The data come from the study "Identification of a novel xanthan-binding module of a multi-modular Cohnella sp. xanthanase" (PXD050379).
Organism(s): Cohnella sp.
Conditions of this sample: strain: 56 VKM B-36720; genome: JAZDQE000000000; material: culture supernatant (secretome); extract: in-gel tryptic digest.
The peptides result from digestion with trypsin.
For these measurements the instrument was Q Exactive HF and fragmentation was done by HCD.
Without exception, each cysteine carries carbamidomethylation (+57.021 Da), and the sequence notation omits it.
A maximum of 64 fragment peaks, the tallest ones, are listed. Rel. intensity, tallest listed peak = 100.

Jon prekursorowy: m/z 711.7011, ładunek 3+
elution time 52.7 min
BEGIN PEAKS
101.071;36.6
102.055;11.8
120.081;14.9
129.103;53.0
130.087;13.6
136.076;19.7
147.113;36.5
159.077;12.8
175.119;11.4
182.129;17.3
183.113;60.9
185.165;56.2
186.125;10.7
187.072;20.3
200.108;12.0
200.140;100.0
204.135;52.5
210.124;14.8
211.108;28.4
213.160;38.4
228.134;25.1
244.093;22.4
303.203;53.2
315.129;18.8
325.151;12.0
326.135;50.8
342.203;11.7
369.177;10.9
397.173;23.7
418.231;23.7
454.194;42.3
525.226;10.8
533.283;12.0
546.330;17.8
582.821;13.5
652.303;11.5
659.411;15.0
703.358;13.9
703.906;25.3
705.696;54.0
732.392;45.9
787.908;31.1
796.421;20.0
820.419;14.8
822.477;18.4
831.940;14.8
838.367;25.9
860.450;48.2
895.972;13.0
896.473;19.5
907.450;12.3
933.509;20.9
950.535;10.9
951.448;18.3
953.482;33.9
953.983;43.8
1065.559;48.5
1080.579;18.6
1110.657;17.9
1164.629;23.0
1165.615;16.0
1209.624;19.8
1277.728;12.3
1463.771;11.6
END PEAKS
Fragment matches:
147.113: y1
204.135: y2
303.203: y3
418.231: y4
546.330: y5
659.411: y6
822.477: y7
950.535: y8
1065.559: y9
533.283: y9(2+)
1164.629: y10
582.821: y10(2+)
1277.728: y11
1463.771: y13
732.392: y13(2+)
796.421: y14(2+)
831.940: y15(2+)
860.450: y16(2+)
895.972: y17(2+)
953.482: y18(2+)
228.134: b2
129.103: y1-H2O
130.087: y1-NH3
186.125: y2-H2O
933.509: y8-NH3
787.908: y14-NH3(2+)
210.124: b2-H2O
211.108: b2-NH3
325.151: b3-H2O
326.135: b3-NH3
397.173: b4-NH3
454.194: b5-NH3
525.226: b6-NH3
652.303: b7-H2O
838.367: b9-H2O
951.448: b10-H2O
101.071: a1
200.140: a2
705.696: parent-H2O(3+)
159.077: internal-DA-CO
185.165: internal-LV-CO
187.072: internal-DA
213.160: internal-LV
244.093: internal-DQ
315.129: internal-QGE
342.203: internal-ELV
102.055: imm(E)
136.076: imm(Y)
896.473: y17(2+)+i
953.983: y18(2+)+i
Putative peptide: QVDAGAQGELVDQYLKDVGK
Est. probability: 99%
Intensity explained: 84%
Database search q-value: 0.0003
From protein: ATP synthase subunit b (atpF, A0ABT6TVM2)
Residues: 140-159
Residues the ladder does not order: Q1-V2, G8-E9